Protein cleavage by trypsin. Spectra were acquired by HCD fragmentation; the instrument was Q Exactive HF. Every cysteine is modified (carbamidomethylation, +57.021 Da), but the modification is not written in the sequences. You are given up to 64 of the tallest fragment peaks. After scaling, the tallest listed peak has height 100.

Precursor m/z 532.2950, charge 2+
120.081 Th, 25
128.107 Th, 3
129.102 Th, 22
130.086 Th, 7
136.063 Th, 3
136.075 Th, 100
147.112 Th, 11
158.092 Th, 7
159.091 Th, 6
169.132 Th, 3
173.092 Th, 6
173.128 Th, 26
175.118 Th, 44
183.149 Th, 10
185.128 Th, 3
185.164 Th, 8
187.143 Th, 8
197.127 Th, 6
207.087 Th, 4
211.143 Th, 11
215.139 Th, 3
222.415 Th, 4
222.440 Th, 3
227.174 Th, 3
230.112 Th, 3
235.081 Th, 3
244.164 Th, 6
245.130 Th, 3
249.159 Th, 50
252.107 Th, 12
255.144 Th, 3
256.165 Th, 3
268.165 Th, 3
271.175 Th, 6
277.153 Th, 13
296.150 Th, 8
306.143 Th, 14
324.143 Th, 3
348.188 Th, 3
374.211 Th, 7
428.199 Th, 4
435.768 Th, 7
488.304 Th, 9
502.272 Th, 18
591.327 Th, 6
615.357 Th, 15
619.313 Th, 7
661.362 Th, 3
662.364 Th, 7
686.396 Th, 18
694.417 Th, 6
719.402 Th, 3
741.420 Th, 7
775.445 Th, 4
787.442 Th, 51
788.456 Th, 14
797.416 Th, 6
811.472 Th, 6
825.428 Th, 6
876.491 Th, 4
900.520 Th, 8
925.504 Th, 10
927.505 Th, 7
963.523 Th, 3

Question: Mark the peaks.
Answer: imm Y 136.075; y1-NH3 158.092; int. TA 173.092; y1 175.118; int. AL 185.128; int. LT-CO 187.143; int. LT-H2O 197.127; int. LT 215.139; a2 249.159; b2 277.153; y3 374.211; y4 502.272; y5 615.357; y6 686.396; y7 787.442; y8 900.520

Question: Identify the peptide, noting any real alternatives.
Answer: YLTALQQAR
How sure: 0.99

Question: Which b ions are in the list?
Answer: b2.